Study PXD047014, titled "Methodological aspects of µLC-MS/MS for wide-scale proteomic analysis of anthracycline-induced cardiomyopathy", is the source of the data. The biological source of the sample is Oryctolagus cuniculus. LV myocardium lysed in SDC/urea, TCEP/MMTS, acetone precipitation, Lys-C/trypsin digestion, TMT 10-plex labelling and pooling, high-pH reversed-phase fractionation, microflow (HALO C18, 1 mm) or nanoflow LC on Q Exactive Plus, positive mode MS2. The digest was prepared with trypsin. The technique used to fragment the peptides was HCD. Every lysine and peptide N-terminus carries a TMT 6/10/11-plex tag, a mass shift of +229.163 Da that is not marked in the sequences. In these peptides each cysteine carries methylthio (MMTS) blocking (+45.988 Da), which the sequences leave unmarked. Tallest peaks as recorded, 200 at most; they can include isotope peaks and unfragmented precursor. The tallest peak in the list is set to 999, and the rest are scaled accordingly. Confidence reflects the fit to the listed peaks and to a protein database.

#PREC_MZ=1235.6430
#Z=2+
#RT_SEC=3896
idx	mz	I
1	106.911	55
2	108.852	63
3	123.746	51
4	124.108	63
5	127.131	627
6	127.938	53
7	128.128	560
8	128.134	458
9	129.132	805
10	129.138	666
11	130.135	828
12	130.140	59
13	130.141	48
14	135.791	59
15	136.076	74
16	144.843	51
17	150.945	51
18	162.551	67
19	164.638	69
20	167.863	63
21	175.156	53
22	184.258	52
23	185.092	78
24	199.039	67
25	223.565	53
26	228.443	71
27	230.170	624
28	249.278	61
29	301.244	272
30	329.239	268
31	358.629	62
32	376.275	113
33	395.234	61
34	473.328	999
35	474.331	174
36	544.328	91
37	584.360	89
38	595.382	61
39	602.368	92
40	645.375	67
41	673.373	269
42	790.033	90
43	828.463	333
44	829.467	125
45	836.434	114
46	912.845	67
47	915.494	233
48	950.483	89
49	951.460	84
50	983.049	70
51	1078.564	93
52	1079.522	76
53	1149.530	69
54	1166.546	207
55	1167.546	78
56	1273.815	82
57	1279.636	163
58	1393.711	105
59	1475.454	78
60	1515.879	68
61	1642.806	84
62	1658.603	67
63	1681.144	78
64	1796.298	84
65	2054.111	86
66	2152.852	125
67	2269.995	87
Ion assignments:
376.275 → y1 +K
473.328 → y2 +P
602.368 → y3 +E
828.463 → y5 +PE
915.494 → y6 +S
1078.564 → y7 +Y
329.239 → b1 +V
544.328 → b3 +TN
673.373 → b4 +E
836.434 → b5 +Y
950.483 → b6 +N
1079.522 → b7 +E
1166.546 → b8 +S
1279.636 → b9 +L
1642.806 → b12 +LYS
584.360 → y3-H2O
1149.530 → b8-NH3
301.244 → a1
645.375 → a4
185.092 → SP internal
136.076 → immonium Y
230.170 → tag ion
127.131 → tag reporter
128.128 → tag reporter
128.134 → tag reporter
129.132 → tag reporter
129.138 → tag reporter
130.135 → tag reporter
130.140 → tag reporter
130.141 → tag reporter
474.331 → y2 M+1
829.467 → y5 M+1
1167.546 → b8 M+1
Call: VTNEYNESLLYSPEEPK [99%]
Modifications: only the fixed ones | Monoisotopic mass: 2469.2681 Da | Precursor mass error: +1.4 ppm | Intensity explained: 79% | Cleavages seen: 14 of 16 | Protein match: NAD kinase 2, mitochondrial (NADK2, G1SWN7) | Taxon: Oryctolagus cuniculus | Observed mass: 2469.271 Da